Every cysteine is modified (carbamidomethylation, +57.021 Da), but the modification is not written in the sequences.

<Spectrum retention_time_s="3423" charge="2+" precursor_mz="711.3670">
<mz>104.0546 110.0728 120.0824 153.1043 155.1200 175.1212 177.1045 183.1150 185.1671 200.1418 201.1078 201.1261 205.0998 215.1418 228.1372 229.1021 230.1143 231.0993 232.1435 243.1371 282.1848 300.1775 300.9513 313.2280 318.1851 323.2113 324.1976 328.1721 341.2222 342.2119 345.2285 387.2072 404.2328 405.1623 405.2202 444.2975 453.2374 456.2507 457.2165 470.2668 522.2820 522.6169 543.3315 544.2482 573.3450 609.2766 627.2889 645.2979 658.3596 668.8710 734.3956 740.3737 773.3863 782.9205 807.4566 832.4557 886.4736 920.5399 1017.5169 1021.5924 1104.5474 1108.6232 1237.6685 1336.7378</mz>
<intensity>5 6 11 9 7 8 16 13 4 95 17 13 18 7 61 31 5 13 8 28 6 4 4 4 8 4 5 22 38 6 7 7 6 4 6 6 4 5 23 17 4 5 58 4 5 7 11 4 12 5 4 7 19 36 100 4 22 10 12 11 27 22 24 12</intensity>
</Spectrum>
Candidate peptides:
- GFISMLDDPASIR, probability 99%
Calculated mass: 1420.7021 Da
Error: +12.2 ppm
Explained intensity: 24%
Cleavages seen: 8 of 12
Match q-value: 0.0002
Protein: Tryptophan--tRNA ligase (trpS, A0AAW9K864)
Taxon: Carnobacterium maltaromaticum
Neutral mass: 1420.719 Da
Order taken from the database: G1-F2, P9-I12
Labelled peaks: 104.05 imm M | 120.08 imm F | 175.12 y1 | 177.10 a2 | 205.10 b2 | 300.18 b3-H2O | 318.19 b3 | 387.21 b4-H2O | 405.22 b4 | 543.33 y5 | 658.36 y6 | 773.39 y7 | 886.47 y8 | 1017.52 y9 | 1104.55 y10
Likely interfering peptide: NLIEVPMVESTIPHEVIGR/3 at m/z 711.73, with 228.14 b2 | 232.14 y2 | 341.22 b3 | 345.23 y3 | 444.30 y4 | 470.27 b4 | 573.35 y5 | 807.46 y7 | 920.54 y8 | 1021.59 y9 | 1108.62 y10 | 1237.67 y11 | 1336.74 y12

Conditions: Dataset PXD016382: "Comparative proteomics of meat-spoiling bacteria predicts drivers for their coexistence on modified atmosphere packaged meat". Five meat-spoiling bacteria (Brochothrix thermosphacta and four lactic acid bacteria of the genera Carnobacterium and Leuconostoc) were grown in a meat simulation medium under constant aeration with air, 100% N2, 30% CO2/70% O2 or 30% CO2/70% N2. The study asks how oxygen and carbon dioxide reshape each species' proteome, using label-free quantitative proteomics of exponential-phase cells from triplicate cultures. Digestion of the proteins employed trypsin. Tandem mass spectra were obtained on Q Exactive HF-X by means of HCD fragmentation.